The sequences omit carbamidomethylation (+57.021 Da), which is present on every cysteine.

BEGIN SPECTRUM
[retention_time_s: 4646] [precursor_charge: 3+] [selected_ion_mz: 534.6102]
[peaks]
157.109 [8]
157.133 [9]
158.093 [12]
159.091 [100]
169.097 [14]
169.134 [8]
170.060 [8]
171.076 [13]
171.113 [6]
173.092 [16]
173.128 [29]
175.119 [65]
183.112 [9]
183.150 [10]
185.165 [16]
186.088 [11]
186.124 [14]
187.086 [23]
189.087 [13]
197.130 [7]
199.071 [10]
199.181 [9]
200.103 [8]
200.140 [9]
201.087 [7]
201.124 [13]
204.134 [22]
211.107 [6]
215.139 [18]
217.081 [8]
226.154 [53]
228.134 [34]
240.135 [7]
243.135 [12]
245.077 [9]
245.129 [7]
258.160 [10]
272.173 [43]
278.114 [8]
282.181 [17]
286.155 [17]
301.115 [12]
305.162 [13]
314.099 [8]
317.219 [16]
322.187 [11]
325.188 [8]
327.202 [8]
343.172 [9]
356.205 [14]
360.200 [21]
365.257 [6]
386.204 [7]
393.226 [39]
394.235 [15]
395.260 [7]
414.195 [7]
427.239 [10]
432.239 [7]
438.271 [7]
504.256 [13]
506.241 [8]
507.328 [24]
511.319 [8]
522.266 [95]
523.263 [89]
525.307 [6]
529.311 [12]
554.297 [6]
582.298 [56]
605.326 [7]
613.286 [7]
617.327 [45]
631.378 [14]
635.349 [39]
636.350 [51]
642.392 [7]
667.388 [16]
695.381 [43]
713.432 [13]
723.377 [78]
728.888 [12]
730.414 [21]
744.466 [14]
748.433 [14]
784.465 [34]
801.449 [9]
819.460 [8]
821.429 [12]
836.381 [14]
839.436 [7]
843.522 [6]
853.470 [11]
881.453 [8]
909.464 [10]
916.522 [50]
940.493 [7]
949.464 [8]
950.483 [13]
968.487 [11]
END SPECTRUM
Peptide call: ESDEPKPALIEAFR
Conf.: 99%
Could also be: none found
Chemical formula: C71H112N18O24 | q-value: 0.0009 | Species: Cupriavidus metallidurans | Observed mass: 1600.809 Da | Order not fixed by the main ion series: E1-S2, D3-K6, P7-A8
Fragment matches:
ion	m/z
y1	175.119
y2	322.187
y3	393.226
y4	522.266
y5	635.349
y6	748.433
y8	916.522
b2	217.081
y1-H2O	157.109
y1-NH3	158.093
y2-NH3	305.162
y4-H2O	504.256
y6-H2O	730.414
b2-H2O	199.071
b3-H2O	314.099
b8-H2O	836.381
b9-H2O	949.464
a2	189.087
PAL internal	282.181
PKPAL internal	507.328
Likely co-fragmented peptide: AQRPELWSLYNAR, 3+, precursor 535.28. Ions: b2 200.103, b3 356.205, y3 360.200, y4 523.263, b5 582.298, b6 695.381, y6 723.377, b8 968.487

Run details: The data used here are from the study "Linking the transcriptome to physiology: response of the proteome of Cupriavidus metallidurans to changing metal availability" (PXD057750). Species: Cupriavidus metallidurans CH34. Sample conditions: medium: Tris-buffered mineral salt medium with sodium gluconate. Peptides were produced with trypsin as the protease. Measured on Orbitrap Exploris 480 (HCD).